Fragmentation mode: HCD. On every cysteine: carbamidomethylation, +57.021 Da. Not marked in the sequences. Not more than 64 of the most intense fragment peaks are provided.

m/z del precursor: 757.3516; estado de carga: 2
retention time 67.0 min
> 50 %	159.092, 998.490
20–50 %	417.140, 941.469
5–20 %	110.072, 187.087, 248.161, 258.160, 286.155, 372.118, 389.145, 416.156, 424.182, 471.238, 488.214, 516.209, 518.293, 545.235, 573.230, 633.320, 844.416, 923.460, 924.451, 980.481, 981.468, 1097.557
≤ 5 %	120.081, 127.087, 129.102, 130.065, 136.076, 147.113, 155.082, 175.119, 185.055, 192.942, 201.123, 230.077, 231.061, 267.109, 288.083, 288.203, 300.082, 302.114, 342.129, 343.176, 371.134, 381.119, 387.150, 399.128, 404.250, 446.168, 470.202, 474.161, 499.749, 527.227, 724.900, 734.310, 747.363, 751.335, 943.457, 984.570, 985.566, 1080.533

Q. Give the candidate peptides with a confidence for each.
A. N(+0.98)DWVGPPNDNGVTK (prob. 99%)

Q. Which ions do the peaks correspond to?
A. 147.113 y1; 248.161 y2; 404.250 y4; 518.293 y5; 633.320 y6; 747.363 y7; 844.416 y8; 941.469 y9; 471.238 y9^2+; 998.490 y10; 499.749 y10^2+; 1097.557 y11; 231.061 b2; 417.140 b3; 516.209 b4; 573.230 b5; 129.102 y1-H2O; 923.460 y9-H2O; 924.451 y9-NH3; 980.481 y10-H2O; 981.468 y10-NH3; 1080.533 y11-NH3; 399.128 b3-H2O; 389.145 a3; 488.214 a4; 545.235 a5; 127.087 internal GP-CO; 155.082 internal GP; 201.123 internal VT; 230.077 internal ND; 258.160 internal WV-CO; 286.155 internal WV; 302.114 internal DW; 343.176 internal WVG; 424.182 internal PPND; 159.092 Imm-W

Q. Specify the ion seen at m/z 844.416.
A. That peak, m/z 844.416, is y8: the last 8 residues (PNDNGVTK), charge 1+.

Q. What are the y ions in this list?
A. y1, y2, y4, y5, y6, y7, y8, y9, y10 and y11.